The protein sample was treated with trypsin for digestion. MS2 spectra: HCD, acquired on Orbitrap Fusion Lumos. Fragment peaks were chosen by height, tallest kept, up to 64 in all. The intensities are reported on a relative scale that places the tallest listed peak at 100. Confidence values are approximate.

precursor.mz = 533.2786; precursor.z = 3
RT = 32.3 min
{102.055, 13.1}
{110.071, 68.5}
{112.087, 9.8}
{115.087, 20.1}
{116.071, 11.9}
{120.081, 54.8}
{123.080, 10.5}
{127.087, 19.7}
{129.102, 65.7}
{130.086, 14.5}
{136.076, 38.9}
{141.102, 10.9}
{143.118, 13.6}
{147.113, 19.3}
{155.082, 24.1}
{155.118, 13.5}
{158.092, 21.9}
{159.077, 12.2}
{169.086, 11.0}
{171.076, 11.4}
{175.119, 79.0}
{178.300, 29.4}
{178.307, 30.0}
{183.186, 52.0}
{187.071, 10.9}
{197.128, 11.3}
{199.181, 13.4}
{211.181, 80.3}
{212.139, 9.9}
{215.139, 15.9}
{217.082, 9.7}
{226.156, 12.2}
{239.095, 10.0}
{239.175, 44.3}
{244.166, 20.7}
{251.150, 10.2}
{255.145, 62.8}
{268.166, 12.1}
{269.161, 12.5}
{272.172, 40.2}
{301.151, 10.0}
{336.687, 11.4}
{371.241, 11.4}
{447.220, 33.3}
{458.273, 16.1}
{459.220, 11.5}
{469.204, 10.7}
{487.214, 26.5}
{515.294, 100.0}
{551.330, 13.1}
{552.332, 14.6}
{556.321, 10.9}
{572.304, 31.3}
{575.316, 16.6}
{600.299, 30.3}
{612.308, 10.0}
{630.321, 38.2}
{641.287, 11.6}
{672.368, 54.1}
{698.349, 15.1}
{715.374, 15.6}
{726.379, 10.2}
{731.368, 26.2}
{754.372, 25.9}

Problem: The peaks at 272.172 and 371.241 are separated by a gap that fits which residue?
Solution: Here the gap is 99.069, a match for valine (V) with its residue mass of 99.068.

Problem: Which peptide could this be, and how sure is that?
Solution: KGDGEIPGLTDGSVPR
Estimated confidence: firm

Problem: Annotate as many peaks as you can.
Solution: imm E 102.06; imm R-17 112.09; y1-17 158.09; b4-17^2 171.08; y1 175.12; y2-17 255.15; internal IPG 268.17; y2 272.17; b3 301.15; y3 371.24; y4 458.27; a5 459.22; b5-18 469.20; b5 487.21; y5 515.29; a6 572.30; b6 600.30; y6-18 612.31; y6 630.32; a8 726.38; y7 731.37; b8 754.37

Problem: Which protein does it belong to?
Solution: 40S ribosomal protein S6 (O3P69_016001, A0AAW0TB52), residues 150 to 165.

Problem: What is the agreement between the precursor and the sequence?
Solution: Referenced to the computed m/z of 533.2775, the error is +2.0 ppm.